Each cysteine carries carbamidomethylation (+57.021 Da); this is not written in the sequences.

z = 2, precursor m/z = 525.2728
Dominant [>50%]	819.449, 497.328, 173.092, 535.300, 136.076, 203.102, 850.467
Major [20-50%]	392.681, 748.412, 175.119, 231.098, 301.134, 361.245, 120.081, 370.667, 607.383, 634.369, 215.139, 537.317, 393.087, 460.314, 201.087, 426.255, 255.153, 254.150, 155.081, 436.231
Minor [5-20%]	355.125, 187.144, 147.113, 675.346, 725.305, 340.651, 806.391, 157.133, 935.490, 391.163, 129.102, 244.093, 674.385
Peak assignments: 175.119 y1+ +R; 436.231 y3+ +NF; 535.300 y4+ +V; 634.369 y5+ +V; 748.412 y6+ +N; 819.449 y7+ +A; 231.098 b2+ +TE; 203.102 a2+; 120.081 Imm-F
Best match: TEANVVNFR [very high]
Modifications: none
Theoretical neutral mass: 1048.5302 Da
Explained intensity: 33%
Bond coverage: 6 of 8
From protein: Leucine--tRNA ligase (leuS, P9WFV1)
Neutral mass: 1048.531 Da
Order taken from the database: T1-E2, N7-F8

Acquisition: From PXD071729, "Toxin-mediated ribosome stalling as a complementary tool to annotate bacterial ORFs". organism=Mycobacterium tuberculosis H37Rv. Proteins were proteolysed with trypsin. Instrument for these spectra: Orbitrap Eclipse.